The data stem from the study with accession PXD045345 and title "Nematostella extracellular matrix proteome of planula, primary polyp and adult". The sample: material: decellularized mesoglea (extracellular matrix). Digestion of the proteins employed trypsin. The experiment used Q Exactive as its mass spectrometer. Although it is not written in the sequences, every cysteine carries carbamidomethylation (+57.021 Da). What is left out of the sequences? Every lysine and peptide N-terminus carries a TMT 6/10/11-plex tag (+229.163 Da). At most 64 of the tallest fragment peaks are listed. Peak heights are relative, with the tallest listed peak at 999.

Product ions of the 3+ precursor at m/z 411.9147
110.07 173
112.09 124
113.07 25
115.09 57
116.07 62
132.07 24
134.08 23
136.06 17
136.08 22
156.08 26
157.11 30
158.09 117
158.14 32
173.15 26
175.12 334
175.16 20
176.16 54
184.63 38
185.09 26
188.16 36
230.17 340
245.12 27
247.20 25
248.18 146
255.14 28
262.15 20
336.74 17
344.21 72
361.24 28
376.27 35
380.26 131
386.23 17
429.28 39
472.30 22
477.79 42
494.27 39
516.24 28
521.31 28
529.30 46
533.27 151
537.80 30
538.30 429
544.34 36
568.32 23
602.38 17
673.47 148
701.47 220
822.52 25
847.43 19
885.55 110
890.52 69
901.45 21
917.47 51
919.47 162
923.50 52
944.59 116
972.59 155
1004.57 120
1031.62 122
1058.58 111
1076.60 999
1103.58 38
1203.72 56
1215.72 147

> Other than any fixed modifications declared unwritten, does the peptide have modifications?
The answer is no.

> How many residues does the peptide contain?
7 residues long.

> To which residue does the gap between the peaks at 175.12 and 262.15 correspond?
The two peaks differ by 87.03; this matches serine (S), residue mass 87.03.

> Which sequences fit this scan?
{"NKPSSSR": "confident, 98%"}

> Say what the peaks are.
{"175.12": "y1", "262.15": "y2", "533.27": "y5", "890.52": "y6", "344.21": "b1", "701.47": "b2", "885.55": "b4", "972.59": "b5", "157.11": "y1-H2O", "158.09": "y1-NH3", "245.12": "y2-NH3", "516.24": "y5-NH3", "477.79": "b5-H2O++", "521.31": "b6-H2O++", "673.47": "a2", "944.59": "a5", "112.09": "imm. R-NH3", "230.17": "intact tag"}

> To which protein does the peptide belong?
SCP domain-containing protein (NEMVEDRAFT_v1g177893, A7RH91), residues 29 to 35.

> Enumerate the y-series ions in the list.
y1, y2, y5 and y6.